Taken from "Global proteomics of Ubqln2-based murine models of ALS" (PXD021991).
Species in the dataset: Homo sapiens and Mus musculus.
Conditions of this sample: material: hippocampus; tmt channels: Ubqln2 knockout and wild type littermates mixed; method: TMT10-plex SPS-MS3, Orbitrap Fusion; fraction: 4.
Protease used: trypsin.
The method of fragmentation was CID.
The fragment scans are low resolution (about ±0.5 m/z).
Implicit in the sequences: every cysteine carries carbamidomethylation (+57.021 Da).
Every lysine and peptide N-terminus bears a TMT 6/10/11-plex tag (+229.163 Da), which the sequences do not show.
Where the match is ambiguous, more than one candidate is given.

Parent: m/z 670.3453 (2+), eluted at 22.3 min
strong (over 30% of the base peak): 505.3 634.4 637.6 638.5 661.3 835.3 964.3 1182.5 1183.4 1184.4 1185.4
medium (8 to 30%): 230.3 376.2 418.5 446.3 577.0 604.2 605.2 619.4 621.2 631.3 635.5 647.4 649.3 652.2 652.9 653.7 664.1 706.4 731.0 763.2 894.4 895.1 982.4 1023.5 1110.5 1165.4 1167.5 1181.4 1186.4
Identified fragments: y1 +K 376.2; y2 +E 505.3; y3 +E 634.4; y5 +ME 894.4; y6 +E 1023.5; b2 +SE 446.3; b4 +ME 706.4; b5 +E 835.3; b6 +E 964.3; parent-H2O++ 661.3; y3 iso1 635.5
Call: SEMEEEK [secure, 99%]
Mods: only the fixed ones
Elemental formula: C50[13C]8H96N10[15N]2O21S
Mass error: +1.3 ppm
Matched intensity: 41%
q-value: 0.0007
Measured neutral mass: 1338.676 Da
Residues the ladder does not order: M3-E4